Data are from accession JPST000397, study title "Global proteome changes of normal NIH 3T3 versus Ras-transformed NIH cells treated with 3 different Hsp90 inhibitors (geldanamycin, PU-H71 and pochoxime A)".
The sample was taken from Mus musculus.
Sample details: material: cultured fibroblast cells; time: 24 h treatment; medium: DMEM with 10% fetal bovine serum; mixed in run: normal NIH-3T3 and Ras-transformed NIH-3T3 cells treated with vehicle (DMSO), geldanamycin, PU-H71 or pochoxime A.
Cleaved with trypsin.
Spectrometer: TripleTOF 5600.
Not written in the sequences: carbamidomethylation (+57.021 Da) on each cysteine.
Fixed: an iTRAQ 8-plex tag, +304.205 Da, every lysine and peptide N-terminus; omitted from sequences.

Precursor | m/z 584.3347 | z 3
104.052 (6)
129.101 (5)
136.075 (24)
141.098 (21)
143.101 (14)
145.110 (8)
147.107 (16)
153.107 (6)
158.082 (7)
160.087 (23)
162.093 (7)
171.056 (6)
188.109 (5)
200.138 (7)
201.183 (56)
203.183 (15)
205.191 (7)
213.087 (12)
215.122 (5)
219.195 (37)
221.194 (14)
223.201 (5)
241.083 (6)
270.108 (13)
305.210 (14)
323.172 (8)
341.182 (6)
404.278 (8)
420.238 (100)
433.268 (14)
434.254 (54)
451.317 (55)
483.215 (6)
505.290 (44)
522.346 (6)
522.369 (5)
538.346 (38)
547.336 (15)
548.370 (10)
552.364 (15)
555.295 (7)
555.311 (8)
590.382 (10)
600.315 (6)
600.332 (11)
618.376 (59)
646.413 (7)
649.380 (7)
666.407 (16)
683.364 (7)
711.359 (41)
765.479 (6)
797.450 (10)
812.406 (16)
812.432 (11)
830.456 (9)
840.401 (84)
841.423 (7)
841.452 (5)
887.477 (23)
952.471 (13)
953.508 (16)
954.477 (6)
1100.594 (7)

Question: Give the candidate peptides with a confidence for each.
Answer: EALPDGVNISK
ID confidence: 0.90

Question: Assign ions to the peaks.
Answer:
- 451.32: y1
- 538.35: y2
- 765.48: y4
- 434.25: b1
- 505.29: b2
- 618.38: b3
- 830.46: b5
- 887.48: b6
- 1100.59: b8
- 590.38: a3
- 270.11: internal-PDG
- 305.21: tag ion

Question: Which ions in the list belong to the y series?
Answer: y1, y2 and y4.